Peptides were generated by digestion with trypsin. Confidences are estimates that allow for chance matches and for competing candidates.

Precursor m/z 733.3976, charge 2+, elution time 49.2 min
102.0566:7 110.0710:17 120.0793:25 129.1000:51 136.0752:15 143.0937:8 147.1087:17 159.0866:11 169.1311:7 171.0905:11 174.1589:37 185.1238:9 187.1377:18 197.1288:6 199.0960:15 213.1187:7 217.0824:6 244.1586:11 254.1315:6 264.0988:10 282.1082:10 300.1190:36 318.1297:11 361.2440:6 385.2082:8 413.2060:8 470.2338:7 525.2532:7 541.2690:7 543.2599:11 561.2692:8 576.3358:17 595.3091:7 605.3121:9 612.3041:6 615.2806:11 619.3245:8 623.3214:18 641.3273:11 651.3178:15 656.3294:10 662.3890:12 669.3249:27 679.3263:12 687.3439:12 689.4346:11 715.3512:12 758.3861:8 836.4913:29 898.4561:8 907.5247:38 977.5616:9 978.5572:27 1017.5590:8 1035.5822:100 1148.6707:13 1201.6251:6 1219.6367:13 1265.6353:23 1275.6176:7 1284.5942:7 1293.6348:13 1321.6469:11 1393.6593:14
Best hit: ESTIGAAFLSQTIK
Match confidence: near certain, 99%
PTMs: none
Formula: C65H108N16O22
Monoisotopic mass: 1464.7824 Da
Share of listed intensity explained: 36%
Neutral mass: 1464.781 Da
Ion assignments: 102.0566 a1 | 120.0793 Imm-F | 217.0824 b2 | 300.1190 b3-H2O | 318.1297 b3 | 361.2440 y3 | 413.2060 b4-H2O | 541.2690 b6-H2O | 576.3358 y5 | 612.3041 b7-H2O | 836.4913 y7 | 907.5247 y8 | 978.5572 y9 | 1035.5822 y10 | 1148.6707 y11